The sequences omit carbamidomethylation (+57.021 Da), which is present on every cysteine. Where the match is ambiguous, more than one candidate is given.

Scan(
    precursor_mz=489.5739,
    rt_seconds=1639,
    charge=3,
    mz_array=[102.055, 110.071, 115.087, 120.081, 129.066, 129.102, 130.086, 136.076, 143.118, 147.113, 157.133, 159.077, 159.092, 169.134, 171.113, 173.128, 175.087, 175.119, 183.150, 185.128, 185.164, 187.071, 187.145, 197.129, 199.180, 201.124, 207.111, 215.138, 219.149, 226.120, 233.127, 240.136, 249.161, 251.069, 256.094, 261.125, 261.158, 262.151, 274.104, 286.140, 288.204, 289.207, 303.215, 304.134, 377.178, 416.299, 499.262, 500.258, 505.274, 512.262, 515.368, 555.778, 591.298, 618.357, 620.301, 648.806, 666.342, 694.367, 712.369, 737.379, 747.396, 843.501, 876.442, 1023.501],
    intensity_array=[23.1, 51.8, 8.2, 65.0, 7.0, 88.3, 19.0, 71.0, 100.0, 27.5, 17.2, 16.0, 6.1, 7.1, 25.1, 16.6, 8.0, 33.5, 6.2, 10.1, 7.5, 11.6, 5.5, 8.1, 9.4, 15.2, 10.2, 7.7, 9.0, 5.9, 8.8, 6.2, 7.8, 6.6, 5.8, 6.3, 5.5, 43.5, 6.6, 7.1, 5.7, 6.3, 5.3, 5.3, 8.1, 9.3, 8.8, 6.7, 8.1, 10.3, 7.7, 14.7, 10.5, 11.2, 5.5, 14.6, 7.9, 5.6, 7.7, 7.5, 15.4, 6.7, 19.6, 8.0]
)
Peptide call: GIDASFEELKDSR
Estimated confidence: 99%
Chemical formula: C62H99N17O24
Calculated mass: 1465.7049 Da
Cleavages seen: 11 of 12
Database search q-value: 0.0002
Observed mass: 1465.700 Da
Order not shown by the fragments: G1-I2
Matched peaks: 175.119 (y1+) | 262.151 (y2+) | 377.178 (y3+) | 505.274 (y4+) | 618.357 (y5+) | 747.396 (y6+) | 876.442 (y7+) | 1023.501 (y8+) | 512.262 (y8++) | 555.778 (y9++) | 591.298 (y10++) | 648.806 (y11++) | 171.113 (b2+) | 286.140 (b3+) | 143.118 (a2+) | 256.094 (internal DAS-H2O) | 274.104 (internal DAS) | 102.055 (immonium E) | 120.081 (immonium F)

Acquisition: Species: Pocillopora acuta. The sample: material: whole larvae (pool of 10); time: stage 4 settler. Protease: trypsin. Spectra from Q Exactive HF, fragmentation method HCD.